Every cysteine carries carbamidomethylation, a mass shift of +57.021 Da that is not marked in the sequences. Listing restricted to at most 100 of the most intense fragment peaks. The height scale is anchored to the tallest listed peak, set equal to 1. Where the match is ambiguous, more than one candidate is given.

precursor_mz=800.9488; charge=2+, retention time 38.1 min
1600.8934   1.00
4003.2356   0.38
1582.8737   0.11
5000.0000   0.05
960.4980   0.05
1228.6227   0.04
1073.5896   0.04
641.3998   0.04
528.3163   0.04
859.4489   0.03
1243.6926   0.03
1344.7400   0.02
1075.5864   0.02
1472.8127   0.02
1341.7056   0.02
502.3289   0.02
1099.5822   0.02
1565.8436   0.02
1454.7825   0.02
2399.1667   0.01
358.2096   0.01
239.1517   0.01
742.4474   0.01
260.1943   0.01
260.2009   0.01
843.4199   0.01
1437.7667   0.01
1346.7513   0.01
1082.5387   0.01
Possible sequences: {"KQTGLLTNNEELLK": 0.99}
Modifications: none
Chemical formula: C69H121N19O24
Explained intensity: 70%
Cleavages seen: 10 of 13
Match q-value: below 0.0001
Neutral mass: 1599.883 Da
Assigned peaks:
  1600.8934 precursor
  960.4980 y8
  1228.6227 b11
  1073.5896 y9
  641.3998 b6
  528.3163 b5
  859.4489 y7
  1243.6926 y11
  1344.7400 y12
  1472.8127 y13
  1341.7056 b12
  502.3289 y4
  1099.5822 b10
  1454.7825 b13
  358.2096 b3
  239.1517 b2-H2O
  742.4474 b7
  260.1943 y2
  1437.7667 b13-NH3
  1082.5387 b10-NH3

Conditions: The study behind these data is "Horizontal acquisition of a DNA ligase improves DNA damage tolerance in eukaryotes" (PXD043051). Sampled organism(s): Adineta vaga. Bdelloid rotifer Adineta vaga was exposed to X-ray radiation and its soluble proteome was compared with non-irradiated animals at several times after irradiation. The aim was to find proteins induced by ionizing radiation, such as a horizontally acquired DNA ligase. Sample details: material: whole animal soluble protein extract. Proteolytic enzyme: trypsin. The spectra were recorded on timsTOF Pro.